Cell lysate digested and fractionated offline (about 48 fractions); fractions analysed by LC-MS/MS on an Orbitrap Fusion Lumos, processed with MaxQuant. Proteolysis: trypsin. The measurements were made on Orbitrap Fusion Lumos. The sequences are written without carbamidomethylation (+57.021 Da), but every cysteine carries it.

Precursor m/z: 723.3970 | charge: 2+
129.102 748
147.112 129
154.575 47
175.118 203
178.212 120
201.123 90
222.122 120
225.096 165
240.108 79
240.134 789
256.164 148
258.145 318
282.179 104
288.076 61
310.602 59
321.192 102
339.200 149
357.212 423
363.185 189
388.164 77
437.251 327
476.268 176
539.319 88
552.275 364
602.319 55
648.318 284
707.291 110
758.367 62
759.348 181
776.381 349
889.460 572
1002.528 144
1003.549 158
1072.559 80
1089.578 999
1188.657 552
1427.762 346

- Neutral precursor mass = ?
  Subtract 1.00728 from the m/z and multiply the result by 2: 1444.779 Da.

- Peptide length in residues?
  The peptide is 13 residues long.

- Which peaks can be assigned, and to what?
    147.112 y1
  363.185 y3
  476.268 y4
  648.318 y6
  776.381 y7
  889.460 y8
  1002.528 y9
  1089.578 y10
  1188.657 y11
  258.145 b2
  357.212 b3
  129.102 y1-H2O
  758.367 y7-H2O
  759.348 y7-NH3
  1072.559 y10-NH3
  240.134 b2-H2O
  339.200 b3-H2O
  539.319 b5-H2O
  201.123 internal SL

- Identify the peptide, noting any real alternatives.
  EKVSLLQGDLSEK, near certain

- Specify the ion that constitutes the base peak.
  m/z 1089.578 represents y10, namely the last 10 residues (SLLQGDLSEK), charge 1+.